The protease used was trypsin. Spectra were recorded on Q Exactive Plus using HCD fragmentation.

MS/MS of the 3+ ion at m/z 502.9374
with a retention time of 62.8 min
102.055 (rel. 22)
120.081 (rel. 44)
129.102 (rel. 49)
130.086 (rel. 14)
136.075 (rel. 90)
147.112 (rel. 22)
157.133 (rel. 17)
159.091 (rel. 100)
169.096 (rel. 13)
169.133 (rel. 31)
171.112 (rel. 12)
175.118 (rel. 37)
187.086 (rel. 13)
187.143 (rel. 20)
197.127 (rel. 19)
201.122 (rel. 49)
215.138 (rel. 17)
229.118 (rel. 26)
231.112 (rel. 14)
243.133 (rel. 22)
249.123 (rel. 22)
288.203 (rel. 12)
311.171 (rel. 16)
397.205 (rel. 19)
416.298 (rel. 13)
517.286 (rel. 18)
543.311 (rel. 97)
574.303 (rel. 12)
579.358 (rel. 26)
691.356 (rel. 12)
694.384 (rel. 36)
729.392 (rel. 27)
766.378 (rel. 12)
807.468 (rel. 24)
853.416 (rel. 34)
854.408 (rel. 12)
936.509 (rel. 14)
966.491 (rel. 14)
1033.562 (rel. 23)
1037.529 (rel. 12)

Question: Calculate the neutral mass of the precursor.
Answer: 1505.790 Da, found by subtracting 1.00728 from the m/z and multiplying the difference by 3.

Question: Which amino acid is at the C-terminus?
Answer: Residue: arginine (R).

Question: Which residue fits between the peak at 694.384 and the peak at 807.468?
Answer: The match is leucine or isoleucine (L/I): gap 113.084, residue mass 113.084.

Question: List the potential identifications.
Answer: YPVNPEIDYIKR, probability 99%

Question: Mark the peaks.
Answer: imm. E 102.06, imm. Y 136.08, y1 175.12, int PVN 311.17, y3 416.30, y8(2+) 517.29, y9(2+) 574.30, y4 579.36, y5 694.38, y6 807.47, y7 936.51, y8 1033.56

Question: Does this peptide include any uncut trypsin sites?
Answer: Yes: after K11 (1 in all).

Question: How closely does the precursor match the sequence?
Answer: Since the calculated m/z is 502.9366, the error works out to +1.7 ppm.